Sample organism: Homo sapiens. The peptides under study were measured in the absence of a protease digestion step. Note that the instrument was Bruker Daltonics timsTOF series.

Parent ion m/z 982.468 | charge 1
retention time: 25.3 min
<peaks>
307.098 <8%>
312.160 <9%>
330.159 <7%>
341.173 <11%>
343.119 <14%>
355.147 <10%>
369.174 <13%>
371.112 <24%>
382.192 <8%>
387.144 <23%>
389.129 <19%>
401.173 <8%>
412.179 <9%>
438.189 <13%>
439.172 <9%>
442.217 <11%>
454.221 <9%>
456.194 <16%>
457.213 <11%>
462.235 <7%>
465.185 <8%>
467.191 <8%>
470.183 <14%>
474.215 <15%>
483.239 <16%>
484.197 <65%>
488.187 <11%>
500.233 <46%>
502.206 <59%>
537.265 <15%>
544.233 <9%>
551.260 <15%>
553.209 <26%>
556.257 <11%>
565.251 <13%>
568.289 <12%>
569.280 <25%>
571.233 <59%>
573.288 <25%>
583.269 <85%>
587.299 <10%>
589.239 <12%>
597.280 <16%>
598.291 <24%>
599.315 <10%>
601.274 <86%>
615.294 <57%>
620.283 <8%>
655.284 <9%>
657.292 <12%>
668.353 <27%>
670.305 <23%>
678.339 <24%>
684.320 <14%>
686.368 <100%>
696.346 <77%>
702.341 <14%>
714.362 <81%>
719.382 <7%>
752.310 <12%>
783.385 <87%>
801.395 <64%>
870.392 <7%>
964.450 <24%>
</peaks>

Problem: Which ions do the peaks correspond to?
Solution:
m/z 330.16: internal-DTL
m/z 382.19: y3+
m/z 387.14: internal-VDGD
m/z 389.13: internal-DGDT
m/z 483.24: y4+
m/z 500.23: b5+
m/z 573.29: a6+
m/z 583.27: b6-H2O+
m/z 601.27: b6+
m/z 655.28: y6+
m/z 686.37: a7+
m/z 696.35: b7-H2O+
m/z 714.36: b7+
m/z 752.31: y7-H2O+
m/z 783.39: b8-H2O+
m/z 801.40: b8+
m/z 964.45: precursor-H2O+

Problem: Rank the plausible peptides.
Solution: LVDGDTLSY
ID confidence: confident, 98%

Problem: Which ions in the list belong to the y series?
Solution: y3, y4 and y6.

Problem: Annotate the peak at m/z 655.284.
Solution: The peak at m/z 655.284 belongs to y6+, i.e. the last 6 residues (GDTLSY), charge 1+.